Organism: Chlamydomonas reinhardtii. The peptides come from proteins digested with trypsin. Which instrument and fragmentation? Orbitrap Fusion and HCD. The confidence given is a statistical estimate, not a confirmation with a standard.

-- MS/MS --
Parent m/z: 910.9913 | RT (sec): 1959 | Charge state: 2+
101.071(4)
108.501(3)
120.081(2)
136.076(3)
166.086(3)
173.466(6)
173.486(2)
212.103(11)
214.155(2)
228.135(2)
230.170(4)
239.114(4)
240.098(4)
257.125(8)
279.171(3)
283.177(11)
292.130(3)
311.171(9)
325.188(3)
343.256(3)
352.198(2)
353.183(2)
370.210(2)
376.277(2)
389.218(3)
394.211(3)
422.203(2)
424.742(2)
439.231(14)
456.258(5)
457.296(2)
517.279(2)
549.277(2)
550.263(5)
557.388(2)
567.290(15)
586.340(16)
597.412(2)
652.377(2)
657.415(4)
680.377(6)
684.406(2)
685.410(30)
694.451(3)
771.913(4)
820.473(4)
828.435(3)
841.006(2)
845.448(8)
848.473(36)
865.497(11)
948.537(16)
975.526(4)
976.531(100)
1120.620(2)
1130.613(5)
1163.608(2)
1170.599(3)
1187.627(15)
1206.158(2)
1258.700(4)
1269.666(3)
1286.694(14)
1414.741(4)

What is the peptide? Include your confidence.
  (tmt)-LNEVYQPGGVQQIF (99%)

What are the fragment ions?
166.086 [y1]; 279.171 [y2]; 845.448 [y8]; 343.256 [b1]; 457.296 [b2]; 586.340 [b3]; 685.410 [b4]; 848.473 [b5]; 976.531 [b6]; 1130.613 [b8]; 1187.627 [b9]; 1286.694 [b10]; 389.218 [y3-H2O]; 517.279 [y4-H2O]; 1170.599 [b9-NH3]; 1269.666 [b10-NH3]; 657.415 [a4]; 820.473 [a5]; 948.537 [a6]; 1258.700 [a10]; 212.103 [int PGG]; 228.135 [int VQ]; 257.125 [int QQ]; 292.130 [int YQ]; 311.171 [int PGGV]; 370.210 [int QQI]; 439.231 [int PGGVQ]; 567.290 [int PGGVQQ]; 101.071 [imm. Q]; 120.081 [imm. F]; 136.076 [imm. Y]; 230.170 [intact tag]

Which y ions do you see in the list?
y1, y2 and y8.

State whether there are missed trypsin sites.
The peptide contains none.